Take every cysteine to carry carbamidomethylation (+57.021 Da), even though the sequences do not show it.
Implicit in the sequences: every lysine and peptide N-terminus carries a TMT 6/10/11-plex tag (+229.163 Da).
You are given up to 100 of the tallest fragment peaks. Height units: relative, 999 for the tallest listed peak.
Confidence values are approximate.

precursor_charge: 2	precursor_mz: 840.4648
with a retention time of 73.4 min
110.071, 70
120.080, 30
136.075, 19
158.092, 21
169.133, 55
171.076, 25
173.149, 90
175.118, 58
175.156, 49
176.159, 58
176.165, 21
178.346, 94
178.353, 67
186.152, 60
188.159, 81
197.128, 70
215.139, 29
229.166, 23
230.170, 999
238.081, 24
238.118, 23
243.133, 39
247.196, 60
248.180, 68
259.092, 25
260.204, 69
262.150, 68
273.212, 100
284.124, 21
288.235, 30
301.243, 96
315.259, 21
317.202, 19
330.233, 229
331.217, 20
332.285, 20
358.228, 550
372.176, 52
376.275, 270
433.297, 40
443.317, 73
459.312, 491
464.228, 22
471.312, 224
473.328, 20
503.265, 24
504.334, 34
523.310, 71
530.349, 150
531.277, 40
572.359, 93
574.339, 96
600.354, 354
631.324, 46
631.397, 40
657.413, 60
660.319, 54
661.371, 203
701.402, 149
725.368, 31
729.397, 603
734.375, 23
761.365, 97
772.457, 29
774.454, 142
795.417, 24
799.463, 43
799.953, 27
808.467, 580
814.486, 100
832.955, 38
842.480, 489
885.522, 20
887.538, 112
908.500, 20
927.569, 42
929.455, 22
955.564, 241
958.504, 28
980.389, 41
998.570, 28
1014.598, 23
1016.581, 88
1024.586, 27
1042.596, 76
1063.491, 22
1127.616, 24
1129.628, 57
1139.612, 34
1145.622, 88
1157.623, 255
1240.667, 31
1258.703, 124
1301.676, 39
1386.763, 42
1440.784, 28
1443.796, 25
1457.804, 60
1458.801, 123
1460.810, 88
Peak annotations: 230.170 is cleaved tag | 330.233 is a1 | 358.228 is b1 | 372.176 is int(LEE) | 376.275 is y1 | 443.317 is a2 | 459.312 is y2-CH4SO | 471.312 is b2 | 523.310 is y2 | 572.359 is a3 | 574.339 is y3-CH4SO | 600.354 is b3 | 661.371 is y4-CH4SO | 701.402 is a4 | 725.368 is y4 | 729.397 is b4 | 774.454 is y5-CH4SO | 808.467 is p-CH4SO²⁺ | 814.486 is a5 | 842.480 is b5 | 887.538 is y6-CH4SO | 927.569 is a6 | 955.564 is b6 | 1014.598 is a7 | 1016.581 is y7-CH4SO | 1024.586 is b7-H2O | 1042.596 is b7 | 1129.628 is a8 | 1139.612 is b8-H2O | 1145.622 is y8-CH4SO | 1157.623 is b8 | 1240.667 is b9-CH4SO | 1258.703 is y9-CH4SO
Top hit: QLEELLSDM[+15.9949]K
P(correct): 0.99
Intensity explained: 70% | Cleavages seen: 9 of 9 | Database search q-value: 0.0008 | Observed mass: 1678.915 Da

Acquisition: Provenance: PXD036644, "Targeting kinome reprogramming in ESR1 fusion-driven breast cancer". Species in the dataset: Homo sapiens and Mus musculus. Experimental condition: material: patient-derived xenograft tumor; clinical group: ER-positive breast cancer; fraction: 04. The protease here was trypsin. Peptides were fragmented with HCD and the spectra were recorded on LTQ Orbitrap.